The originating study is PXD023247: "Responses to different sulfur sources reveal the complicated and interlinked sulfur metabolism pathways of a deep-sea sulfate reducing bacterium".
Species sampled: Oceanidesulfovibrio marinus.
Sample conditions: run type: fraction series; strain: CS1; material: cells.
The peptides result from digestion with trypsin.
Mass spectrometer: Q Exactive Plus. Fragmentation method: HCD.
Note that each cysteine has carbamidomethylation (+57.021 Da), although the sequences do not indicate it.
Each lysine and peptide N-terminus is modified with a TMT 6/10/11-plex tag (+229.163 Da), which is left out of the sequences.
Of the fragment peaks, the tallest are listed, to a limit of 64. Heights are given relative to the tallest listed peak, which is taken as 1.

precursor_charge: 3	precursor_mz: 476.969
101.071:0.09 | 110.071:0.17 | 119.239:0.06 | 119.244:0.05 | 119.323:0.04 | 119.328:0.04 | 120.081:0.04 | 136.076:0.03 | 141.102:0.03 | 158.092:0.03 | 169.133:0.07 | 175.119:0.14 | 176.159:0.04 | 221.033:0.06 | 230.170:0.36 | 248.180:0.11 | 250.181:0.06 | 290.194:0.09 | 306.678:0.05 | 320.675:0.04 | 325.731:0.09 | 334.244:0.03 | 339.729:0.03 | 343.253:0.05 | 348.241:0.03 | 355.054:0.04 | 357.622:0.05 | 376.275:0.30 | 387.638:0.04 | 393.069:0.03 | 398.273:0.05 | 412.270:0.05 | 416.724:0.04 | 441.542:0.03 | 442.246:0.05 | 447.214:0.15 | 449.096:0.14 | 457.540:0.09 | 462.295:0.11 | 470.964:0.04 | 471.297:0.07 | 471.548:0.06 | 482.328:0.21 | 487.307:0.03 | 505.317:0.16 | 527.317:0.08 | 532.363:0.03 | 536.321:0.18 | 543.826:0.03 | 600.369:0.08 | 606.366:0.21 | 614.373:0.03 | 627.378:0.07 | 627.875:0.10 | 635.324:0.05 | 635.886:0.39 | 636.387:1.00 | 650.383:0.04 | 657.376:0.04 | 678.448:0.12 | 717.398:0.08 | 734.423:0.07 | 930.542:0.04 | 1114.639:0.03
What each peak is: 376.28 y1; 505.32 y2; 606.37 y3; 734.42 y4; 930.54 y6; 543.83 y7^2+; 343.25 b1; 250.18 b2^2+; 348.24 b4^2+; 412.27 b5^2+; 527.32 b7^2+; 487.31 y2-18; 717.40 y4-17; 482.33 b2-17; 290.19 b3-17^2+; 678.45 b4-17; 339.73 b4-17^2+; 470.96 precursor-18^3+; 471.30 precursor-17^3+; 101.07 Imm-Q; 230.17 intact tag
First choice: IRPVQTEK, high
Mods: only the fixed ones
Molecular formula: C58[13C]8H115N15[15N]2O17
Calculated monoisotopic mass: 1427.8866 Da
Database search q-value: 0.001
Source protein: SPOR domain-containing protein (DQK91_03100, A0A6P1ZKP9)
Location: 131-138
Organism: Oceanidesulfovibrio marinus
Neutral mass: 1427.885 Da
Cleavage: one end was not made by the enzyme